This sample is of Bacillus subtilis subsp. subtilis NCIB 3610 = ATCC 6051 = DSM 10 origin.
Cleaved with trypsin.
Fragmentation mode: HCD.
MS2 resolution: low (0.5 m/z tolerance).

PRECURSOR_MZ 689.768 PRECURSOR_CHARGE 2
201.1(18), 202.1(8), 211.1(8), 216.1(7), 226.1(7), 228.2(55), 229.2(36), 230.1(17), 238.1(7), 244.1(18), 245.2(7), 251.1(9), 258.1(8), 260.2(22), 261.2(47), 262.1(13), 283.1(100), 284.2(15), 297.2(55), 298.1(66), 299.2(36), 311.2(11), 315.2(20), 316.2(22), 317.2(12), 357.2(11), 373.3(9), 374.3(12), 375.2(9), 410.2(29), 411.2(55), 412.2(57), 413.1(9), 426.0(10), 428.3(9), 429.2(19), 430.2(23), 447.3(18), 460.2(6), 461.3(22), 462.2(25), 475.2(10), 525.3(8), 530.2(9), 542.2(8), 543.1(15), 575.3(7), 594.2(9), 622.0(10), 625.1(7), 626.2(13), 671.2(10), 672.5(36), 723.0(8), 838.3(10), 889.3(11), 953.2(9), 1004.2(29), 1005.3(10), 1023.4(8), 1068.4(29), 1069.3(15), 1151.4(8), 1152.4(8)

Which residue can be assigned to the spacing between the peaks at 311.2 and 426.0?
Observed difference: 114.8. Matching residue: aspartate (D). Residue mass: 115.0.

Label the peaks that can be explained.
244.1 y_2-NH3
261.2 y_2
283.1 a_2
311.2 b_2
426.0 b_3
429.2 y_3-H2O
430.2 y_3-NH3
447.3 y_3
594.2 y_4
838.3 y_6
953.2 y_7
1068.4 y_8
1069.3 y_8 M+1

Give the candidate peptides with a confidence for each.
YFDDDEM[+15.9949]WNK
Estimated probability: 99%

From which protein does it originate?
Threonine--tRNA ligase 1 (thrS, P18255), residues 435 to 444.

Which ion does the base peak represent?
The ion a_2 gives the peak at m/z 283.1; it corresponds to the first 2 residues (YF), charge 1+, minus CO.

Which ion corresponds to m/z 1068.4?
The peak at m/z 1068.4 is assigned to y_8, which represents the last 8 residues (DDDEMWNK), charge 1+.